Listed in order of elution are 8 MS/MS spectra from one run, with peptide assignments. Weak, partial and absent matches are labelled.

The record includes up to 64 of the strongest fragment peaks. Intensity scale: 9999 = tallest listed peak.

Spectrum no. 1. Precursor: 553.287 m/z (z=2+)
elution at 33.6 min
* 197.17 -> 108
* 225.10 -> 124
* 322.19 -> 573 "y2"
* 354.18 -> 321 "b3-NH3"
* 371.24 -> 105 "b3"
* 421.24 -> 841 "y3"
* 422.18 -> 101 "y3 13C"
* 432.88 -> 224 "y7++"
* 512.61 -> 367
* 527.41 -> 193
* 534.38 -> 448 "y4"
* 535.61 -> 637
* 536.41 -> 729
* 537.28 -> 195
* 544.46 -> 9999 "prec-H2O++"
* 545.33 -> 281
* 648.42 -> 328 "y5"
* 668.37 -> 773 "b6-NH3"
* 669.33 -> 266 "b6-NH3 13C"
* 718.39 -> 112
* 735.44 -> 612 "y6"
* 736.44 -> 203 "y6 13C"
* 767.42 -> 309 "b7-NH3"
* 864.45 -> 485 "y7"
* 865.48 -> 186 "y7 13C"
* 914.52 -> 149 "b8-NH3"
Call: QLESNLVM(ox)R
Match confidence: very high, 99%
Organism: Clostridioides difficile | Order taken from the database: Q1-L2, M8-R9

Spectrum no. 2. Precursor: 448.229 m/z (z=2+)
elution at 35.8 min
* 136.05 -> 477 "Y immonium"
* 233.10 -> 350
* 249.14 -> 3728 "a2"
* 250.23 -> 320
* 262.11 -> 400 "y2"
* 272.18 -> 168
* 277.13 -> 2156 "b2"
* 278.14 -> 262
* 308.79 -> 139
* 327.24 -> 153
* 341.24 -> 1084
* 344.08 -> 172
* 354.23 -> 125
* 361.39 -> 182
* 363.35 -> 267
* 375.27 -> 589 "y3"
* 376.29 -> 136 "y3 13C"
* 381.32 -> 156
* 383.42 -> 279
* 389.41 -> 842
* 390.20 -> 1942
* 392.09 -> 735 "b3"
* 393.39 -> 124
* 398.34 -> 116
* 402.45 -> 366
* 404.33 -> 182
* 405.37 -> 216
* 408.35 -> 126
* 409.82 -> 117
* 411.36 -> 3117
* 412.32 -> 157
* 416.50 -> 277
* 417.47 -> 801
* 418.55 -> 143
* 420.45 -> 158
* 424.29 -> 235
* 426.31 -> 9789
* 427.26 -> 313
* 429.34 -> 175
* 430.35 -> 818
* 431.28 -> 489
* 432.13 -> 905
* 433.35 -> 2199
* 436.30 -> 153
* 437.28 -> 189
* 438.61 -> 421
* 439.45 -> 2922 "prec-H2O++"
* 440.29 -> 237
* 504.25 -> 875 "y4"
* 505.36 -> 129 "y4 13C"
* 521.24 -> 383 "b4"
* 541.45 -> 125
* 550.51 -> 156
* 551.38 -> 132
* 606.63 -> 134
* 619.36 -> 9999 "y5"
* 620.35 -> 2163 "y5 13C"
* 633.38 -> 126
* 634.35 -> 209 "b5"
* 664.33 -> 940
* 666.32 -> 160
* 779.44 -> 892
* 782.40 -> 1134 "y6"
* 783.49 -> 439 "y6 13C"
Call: LYDELSR
Match confidence: very high, 98%
Order taken from the database: S6-R7

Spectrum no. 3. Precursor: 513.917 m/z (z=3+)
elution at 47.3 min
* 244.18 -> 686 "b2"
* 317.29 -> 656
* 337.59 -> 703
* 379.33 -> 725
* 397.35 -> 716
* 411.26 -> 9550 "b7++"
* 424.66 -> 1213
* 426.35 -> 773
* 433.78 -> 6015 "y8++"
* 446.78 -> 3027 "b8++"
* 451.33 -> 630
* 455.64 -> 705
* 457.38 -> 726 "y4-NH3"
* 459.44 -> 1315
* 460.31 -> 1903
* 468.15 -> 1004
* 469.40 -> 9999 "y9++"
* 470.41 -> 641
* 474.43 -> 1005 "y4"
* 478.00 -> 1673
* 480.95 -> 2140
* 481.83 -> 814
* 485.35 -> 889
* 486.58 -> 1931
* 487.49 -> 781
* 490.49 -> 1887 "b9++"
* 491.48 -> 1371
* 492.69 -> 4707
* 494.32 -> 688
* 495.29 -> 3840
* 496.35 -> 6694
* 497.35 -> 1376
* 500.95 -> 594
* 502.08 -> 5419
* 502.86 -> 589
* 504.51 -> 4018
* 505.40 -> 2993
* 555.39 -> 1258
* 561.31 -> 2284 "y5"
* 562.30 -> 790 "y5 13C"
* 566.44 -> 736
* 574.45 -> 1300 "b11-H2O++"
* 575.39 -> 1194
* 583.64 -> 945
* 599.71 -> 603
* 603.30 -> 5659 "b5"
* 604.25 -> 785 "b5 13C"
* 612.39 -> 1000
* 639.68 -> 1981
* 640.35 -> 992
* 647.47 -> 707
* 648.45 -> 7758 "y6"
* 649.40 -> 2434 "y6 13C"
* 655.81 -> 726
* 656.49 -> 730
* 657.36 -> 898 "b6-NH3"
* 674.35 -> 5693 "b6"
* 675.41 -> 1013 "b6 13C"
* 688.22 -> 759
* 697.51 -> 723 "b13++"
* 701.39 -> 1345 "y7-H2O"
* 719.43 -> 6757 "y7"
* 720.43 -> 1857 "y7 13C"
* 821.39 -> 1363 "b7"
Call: DQM(ox)LVAM(ox)ASSVVEK
Match confidence: very high, 99%
Order taken from the database: D1-Q2, M3-V5, V11-E13

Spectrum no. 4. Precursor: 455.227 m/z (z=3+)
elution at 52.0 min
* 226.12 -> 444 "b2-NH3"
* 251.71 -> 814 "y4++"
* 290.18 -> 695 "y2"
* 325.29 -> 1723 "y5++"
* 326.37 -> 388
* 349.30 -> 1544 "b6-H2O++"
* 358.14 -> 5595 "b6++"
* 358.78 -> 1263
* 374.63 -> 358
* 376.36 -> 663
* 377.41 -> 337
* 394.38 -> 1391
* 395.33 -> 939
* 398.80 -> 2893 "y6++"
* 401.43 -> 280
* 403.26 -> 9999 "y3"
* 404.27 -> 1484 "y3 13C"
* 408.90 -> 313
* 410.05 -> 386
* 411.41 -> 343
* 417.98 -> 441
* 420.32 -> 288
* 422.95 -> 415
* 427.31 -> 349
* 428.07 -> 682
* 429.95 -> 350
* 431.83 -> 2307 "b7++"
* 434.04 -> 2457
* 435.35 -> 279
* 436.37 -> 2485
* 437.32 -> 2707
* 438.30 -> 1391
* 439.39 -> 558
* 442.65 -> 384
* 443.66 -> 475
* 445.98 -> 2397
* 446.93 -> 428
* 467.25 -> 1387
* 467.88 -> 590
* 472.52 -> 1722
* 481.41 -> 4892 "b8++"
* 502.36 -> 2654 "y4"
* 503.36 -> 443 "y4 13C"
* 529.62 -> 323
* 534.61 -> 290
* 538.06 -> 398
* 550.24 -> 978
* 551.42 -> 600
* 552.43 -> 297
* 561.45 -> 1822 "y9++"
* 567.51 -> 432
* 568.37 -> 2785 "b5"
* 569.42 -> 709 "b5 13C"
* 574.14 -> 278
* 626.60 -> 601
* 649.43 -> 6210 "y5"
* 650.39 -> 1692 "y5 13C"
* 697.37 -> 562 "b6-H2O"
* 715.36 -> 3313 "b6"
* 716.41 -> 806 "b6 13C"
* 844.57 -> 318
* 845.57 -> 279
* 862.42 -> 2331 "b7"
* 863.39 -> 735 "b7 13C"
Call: QNPEVM(ox)FVIDR
Match confidence: very high, 99%
Order taken from the database: Q1-N2, P3-V5, D10-R11

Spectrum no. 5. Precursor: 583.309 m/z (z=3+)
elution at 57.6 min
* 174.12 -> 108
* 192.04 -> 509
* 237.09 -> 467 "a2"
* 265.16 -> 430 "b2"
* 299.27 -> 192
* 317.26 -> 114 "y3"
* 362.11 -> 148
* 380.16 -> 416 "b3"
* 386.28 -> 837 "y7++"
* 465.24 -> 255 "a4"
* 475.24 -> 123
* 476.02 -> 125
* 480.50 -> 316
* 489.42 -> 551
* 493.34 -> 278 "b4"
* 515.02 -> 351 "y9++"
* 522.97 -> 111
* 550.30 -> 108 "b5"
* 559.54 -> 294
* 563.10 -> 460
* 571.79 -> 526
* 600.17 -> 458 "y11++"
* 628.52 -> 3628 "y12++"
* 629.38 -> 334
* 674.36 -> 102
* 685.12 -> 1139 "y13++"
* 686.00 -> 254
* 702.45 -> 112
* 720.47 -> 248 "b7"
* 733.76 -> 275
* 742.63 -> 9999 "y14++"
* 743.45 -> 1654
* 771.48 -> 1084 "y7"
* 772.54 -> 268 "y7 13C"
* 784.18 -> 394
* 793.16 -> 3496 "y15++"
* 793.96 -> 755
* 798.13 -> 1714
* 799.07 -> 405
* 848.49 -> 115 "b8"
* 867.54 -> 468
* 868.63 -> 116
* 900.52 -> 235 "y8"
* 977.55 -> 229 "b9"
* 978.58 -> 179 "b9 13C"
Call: YTDLGGLKEPDLEGIK
Match confidence: very high, 99%
Organism: Clostridioides difficile | Order taken from the database: G6-L7, P10-E13, G14-K16

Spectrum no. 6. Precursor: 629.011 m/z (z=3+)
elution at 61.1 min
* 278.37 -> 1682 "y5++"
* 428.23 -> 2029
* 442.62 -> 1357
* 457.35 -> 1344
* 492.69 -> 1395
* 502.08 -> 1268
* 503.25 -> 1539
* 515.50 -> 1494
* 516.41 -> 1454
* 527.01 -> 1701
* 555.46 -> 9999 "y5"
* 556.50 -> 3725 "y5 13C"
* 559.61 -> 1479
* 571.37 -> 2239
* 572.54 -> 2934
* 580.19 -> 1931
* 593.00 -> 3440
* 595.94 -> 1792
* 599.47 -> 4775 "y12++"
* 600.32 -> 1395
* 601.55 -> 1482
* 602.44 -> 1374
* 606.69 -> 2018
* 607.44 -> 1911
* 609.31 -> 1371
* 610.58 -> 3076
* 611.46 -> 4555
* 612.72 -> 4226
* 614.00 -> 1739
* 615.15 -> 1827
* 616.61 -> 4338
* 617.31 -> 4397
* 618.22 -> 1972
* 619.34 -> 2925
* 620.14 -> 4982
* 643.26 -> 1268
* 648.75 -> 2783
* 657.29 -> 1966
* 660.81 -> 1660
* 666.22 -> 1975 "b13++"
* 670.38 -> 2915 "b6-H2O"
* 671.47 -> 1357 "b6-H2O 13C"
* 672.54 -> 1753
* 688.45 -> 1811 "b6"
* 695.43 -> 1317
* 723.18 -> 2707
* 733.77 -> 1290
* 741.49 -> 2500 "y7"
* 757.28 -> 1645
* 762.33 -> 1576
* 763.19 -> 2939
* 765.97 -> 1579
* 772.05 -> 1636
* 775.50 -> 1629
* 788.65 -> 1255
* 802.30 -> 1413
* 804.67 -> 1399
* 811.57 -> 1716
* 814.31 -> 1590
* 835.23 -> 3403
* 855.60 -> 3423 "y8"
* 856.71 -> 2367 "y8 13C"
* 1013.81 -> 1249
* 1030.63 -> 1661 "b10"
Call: EKIAFVGDGINDAPVLAR
Match confidence: high, 90%
Order taken from the database: E1-V6, G7-I10, D12-A13, P14-R18

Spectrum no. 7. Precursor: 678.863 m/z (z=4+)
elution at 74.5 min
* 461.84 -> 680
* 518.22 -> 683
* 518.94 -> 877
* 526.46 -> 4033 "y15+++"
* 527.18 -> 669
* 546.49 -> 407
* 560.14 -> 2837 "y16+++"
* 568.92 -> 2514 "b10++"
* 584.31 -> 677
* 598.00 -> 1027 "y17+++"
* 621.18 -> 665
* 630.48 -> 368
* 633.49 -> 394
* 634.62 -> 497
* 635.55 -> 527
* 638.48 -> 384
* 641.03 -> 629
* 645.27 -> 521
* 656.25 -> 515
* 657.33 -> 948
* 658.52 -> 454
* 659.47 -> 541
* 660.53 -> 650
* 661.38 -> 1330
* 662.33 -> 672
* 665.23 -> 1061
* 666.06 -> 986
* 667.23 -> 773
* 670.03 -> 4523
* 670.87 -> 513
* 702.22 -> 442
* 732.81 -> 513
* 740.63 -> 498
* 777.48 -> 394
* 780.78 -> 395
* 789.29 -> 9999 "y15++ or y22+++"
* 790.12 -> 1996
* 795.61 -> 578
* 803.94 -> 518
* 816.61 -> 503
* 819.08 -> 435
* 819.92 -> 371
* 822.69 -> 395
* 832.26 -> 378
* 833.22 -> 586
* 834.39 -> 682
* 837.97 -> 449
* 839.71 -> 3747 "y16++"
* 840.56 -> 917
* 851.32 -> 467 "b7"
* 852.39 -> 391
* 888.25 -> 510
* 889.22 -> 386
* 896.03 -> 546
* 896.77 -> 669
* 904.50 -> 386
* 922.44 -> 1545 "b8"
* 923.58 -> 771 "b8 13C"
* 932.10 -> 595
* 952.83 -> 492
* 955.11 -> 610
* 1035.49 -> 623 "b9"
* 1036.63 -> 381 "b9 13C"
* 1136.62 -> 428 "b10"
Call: M(ox)TVQDMEAITPQALVNIRPVSAAIK
Match confidence: low, 50%
Could also be: MTVQDM(ox)EAITPQALVNIRPVSAAIK - very low, 35%
The doubt is over which residue is modified.
Organism: Clostridioides difficile

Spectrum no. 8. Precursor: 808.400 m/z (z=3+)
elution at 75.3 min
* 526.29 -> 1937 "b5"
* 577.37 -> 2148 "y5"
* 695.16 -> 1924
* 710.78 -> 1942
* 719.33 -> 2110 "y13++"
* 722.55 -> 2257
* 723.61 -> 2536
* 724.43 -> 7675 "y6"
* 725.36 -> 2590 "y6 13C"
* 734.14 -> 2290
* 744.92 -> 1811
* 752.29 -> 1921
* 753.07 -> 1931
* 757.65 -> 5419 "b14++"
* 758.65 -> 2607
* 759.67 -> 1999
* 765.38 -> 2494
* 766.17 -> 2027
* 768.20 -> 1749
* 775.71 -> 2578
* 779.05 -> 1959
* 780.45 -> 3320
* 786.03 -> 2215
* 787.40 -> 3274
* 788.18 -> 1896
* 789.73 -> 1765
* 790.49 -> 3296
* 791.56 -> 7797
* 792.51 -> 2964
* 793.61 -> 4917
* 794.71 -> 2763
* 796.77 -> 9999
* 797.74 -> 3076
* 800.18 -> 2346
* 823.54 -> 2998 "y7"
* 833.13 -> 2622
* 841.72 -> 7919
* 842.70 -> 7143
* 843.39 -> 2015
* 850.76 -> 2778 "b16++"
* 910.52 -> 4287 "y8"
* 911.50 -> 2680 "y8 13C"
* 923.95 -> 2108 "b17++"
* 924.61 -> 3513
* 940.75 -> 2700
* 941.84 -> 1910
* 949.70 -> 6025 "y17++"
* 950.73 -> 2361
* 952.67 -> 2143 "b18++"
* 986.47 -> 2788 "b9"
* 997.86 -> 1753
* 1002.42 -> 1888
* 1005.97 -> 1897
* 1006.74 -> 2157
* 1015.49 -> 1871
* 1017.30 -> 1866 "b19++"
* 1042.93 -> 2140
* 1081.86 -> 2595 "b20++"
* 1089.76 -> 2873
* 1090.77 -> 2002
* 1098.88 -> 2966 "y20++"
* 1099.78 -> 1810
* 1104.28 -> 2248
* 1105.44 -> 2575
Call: NLNALTIM(ox)VNEGNLSVFGEESR
Match confidence: high, 90%
Order taken from the database: N1-L2, N3-L5, T6-V9, N10-L14, S21-R22

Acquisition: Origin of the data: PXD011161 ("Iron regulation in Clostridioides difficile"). Derived from Clostridioides difficile 050-P50-2011. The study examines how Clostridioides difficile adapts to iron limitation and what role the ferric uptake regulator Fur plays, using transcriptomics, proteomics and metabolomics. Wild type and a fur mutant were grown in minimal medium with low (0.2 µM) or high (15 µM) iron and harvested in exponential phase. The sample: material: cells (cytoplasmic proteome); genotype: wild type; treatment: low iron; dose: 0.2 µM iron; time: exponential growth phase; medium: Clostridium difficile minimal medium (CDMM). Digestion protease: trypsin. Tandem mass spectra were obtained on LTQ Orbitrap Elite by means of CID fragmentation. Low-resolution MS/MS; allow 0.5 m/z on fragment masses.